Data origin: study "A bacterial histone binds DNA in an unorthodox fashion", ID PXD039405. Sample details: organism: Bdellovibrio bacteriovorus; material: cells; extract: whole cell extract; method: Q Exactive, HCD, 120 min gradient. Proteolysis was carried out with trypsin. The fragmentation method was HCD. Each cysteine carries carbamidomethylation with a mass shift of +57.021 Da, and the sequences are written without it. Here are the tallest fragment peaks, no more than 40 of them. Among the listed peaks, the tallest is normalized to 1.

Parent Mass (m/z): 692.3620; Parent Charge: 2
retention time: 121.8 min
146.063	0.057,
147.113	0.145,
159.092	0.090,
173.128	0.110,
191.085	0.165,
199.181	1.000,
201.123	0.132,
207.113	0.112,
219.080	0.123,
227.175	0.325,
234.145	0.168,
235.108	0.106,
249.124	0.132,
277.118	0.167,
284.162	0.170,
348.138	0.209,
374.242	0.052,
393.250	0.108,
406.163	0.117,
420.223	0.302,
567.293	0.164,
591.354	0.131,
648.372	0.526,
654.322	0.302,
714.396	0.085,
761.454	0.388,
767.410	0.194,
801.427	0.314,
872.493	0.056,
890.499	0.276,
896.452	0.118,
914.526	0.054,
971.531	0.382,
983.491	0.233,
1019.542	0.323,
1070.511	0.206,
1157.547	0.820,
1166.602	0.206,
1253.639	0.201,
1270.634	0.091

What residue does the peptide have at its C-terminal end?
The residue is lysine (K).

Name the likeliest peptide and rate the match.
LLSSSELSFWSK (very high, 99%)

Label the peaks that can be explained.
147.11  y1
159.09  imm. W
173.13  internal LS-CO
199.18  a2
201.12  internal LS
207.11  internal SF-CO
227.18  b2
234.15  y2
235.11  internal SF
420.22  y3
567.29  y4
654.32  y5
767.41  y6
896.45  y7
983.49  y8
1070.51  y9
1157.55  y10
1270.63  y11